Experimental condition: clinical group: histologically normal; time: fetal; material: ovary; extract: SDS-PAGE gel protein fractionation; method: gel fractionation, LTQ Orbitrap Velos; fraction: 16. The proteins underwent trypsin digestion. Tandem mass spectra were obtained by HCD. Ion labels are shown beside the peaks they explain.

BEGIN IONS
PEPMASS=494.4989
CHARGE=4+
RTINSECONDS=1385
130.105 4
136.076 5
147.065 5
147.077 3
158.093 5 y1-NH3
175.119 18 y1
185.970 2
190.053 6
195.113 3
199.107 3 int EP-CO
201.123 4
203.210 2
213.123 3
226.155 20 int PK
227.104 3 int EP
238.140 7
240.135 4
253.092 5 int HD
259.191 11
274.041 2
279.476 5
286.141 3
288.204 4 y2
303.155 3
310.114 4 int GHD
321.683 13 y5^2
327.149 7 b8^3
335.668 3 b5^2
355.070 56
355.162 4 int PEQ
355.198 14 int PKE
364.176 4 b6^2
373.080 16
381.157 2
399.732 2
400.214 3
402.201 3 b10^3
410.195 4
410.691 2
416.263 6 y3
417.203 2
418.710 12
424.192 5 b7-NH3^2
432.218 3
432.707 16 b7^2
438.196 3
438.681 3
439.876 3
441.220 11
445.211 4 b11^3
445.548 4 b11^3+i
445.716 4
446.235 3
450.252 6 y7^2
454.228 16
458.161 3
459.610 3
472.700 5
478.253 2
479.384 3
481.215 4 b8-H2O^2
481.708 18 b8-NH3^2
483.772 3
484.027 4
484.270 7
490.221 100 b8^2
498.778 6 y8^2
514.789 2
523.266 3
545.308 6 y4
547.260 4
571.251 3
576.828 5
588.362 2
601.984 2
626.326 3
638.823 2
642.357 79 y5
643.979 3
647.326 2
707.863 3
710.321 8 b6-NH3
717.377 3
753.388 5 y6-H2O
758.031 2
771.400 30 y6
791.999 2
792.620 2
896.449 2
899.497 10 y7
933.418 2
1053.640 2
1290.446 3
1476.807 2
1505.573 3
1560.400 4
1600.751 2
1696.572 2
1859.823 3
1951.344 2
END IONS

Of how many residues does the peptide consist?
16 amino acid residues.

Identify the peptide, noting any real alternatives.
1) (ac)-RRGEEGHDPKEPEQLR: 99%

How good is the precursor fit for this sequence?
The computed m/z is 494.4990; the error is therefore -0.1 ppm.